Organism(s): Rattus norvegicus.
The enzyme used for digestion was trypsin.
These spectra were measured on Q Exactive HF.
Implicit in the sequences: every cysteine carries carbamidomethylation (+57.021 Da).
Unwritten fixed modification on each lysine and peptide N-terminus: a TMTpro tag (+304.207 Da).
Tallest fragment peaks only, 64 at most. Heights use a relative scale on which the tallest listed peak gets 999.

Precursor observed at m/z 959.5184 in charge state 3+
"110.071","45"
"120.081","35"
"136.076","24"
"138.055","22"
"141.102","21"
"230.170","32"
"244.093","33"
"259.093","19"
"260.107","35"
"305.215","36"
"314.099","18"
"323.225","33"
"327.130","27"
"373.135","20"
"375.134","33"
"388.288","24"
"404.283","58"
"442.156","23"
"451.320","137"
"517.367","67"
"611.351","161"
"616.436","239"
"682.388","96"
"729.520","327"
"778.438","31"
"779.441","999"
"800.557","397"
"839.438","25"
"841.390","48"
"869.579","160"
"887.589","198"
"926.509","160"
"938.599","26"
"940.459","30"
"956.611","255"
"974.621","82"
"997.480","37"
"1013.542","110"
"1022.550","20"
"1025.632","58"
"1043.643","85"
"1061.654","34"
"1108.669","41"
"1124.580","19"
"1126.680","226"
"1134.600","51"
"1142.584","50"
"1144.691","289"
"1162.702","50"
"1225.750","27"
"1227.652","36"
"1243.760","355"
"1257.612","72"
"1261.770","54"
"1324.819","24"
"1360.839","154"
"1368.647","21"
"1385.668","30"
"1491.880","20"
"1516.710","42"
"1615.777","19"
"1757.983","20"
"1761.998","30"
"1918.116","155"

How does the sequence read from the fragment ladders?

The precursor at m/z 959.5184, charge 3+, has a neutral mass of 2875.533 Da.

From the C-terminus, the y series, with water plus one proton (19.018) as its origin:
y1 451.320: +432.302 = K(+304.21)
y2 611.351: +160.031 = C(+57.02)
y3 682.388: +71.037 = A
y4 779.441: +97.053 = P
y5 926.509: +147.068 = F
y6 1013.542: +87.033 = S
y7 1142.584: +129.042 = E
y8 1257.612: +115.028 = D
y9 1385.668: +128.056 = Q
y10 1516.710: +131.042 = M
y11 1615.777: +99.067 = V
From the last y ion up to MH+: 1260.76 = a stretch that the mass alone does not identify

b-ion ladder, read starting at the N-terminus, from a single proton (1.007):
b1 404.283: +403.276 = V with the terminal +304.21
b2 517.367: +113.084 = L/I
b3 616.436: +99.069 = V
b4 729.520: +113.084 = L/I
b5 800.557: +71.037 = A
b6 887.589: +87.032 = S
b7 974.621: +87.032 = S
b8 1061.654: +87.033 = S
b9 1162.702: +101.048 = T
b10 1261.770: +99.068 = V
b11 1360.839: +99.069 = V
b12 1491.880: +131.041 = M

The matched peptide is VLVLASSSTVVMQDESFPACK, calculated mass 2875.532 Da. These steps cannot tell L from I.

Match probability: 99%
Assigned peaks: 779.441 y4, 800.557 b5, 1243.760 b10-H2O, 729.520 b4, 1144.691 b9-H2O, 956.611 b7-H2O, 616.436 b3, 887.589 b6, 611.351 y2, 926.509 y5, 869.579 b6-H2O, 1360.839 b11, 451.320 y1, 1013.542 y6, 682.388 y3, 1043.643 b8-H2O, 974.621 b7, 1257.612 y8, 517.367 b2, 404.283 b1, 1261.770 b10, 1162.702 b9, 1142.584 y7, 1516.710 y10, 305.215 tag ion, 260.107 internal MQ, 120.081 imm(F), 1061.654 b8, 375.134 internal MQD, 244.093 internal QD, 1385.668 y9, 1368.647 y9-NH3, 1491.880 b12, 373.135 internal QDE, 1615.777 y11, 1124.580 y7-H2O